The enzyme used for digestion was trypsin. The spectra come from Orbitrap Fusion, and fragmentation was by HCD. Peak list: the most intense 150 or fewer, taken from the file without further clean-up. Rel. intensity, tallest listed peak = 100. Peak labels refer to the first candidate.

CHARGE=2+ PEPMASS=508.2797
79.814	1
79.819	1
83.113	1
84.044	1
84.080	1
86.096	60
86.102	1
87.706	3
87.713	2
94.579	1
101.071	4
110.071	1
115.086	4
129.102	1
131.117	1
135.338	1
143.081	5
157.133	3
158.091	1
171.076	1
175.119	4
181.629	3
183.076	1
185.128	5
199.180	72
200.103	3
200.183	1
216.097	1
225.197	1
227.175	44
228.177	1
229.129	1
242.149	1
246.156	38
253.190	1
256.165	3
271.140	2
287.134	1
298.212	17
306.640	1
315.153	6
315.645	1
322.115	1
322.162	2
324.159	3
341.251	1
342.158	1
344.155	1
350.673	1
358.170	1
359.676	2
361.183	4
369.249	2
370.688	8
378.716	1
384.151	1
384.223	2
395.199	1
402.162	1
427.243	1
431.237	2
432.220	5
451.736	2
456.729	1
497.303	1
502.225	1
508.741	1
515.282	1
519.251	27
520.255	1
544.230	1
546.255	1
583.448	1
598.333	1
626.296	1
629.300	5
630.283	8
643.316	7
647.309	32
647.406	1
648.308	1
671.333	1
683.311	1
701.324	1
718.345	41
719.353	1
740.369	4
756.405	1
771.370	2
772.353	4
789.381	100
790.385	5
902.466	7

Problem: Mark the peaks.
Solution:
175.12,y1
246.16,y2
361.18,y3
432.22,y4
519.25,y5
647.31,y6
324.16,y6 2+
718.35,y7
359.68,y7 2+
789.38,y8
395.20,y8 2+
902.47,y9
451.74,y9 2+
227.18,b2
298.21,b3
369.25,b4
497.30,b5
158.09,y1-NH3
229.13,y2-NH3
344.16,y3-NH3
502.23,y5-NH3
629.30,y6-H2O
630.28,y6-NH3
315.15,y6-H2O 2+
315.65,y6-NH3 2+
701.32,y7-NH3
350.67,y7-H2O 2+
771.37,y8-H2O
772.35,y8-NH3
199.18,a2
115.09,int. AA-CO
143.08,int. AA
157.13,int. LA-CO
185.13,int. LA
200.10,int. AQ
216.10,int. QS
256.17,int. LAA
271.14,int. AAQ
287.13,int. AQS
358.17,int. AAQS
384.22,int. LAAQ
402.16,int. QSAD
84.04,Imm-Q-NH3
86.10,Imm-L/I
101.07,Imm-Q
200.18,a2 iso1
228.18,b2 iso1
520.26,y5 iso1
648.31,y6 iso1
719.35,y7 iso1
790.39,y8 iso1

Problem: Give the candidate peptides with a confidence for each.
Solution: LLAAQSADAR
How sure: confident